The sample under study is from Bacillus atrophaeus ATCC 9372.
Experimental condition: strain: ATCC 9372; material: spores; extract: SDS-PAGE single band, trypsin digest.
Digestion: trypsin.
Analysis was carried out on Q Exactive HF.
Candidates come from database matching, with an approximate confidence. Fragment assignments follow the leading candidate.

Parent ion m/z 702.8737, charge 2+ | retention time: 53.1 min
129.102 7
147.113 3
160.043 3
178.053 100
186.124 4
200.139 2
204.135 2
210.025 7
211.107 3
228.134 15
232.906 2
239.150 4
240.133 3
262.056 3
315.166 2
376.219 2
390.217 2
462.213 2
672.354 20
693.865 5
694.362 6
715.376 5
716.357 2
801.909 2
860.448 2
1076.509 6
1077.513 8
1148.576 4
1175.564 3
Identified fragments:
147.11 → y1
204.14 → y2
462.21 → y4
672.35 → y6
1148.58 → y10
129.10 → y1-H2O
186.12 → y2-H2O
315.17 → y3-H2O
239.15 → b2-H2O
240.13 → b2-NH3
715.38 → b6-H2O
716.36 → b6-NH3
693.87 → p-H2O^2+
694.36 → p-NH3^2+
Top hit: QKETFVPLEEGK
Confidence in the match: 90%
Other contenders: none found
Molecular formula: C63H101N15O21
Explained intensity: 30%
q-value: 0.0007
Measured neutral mass: 1403.733 Da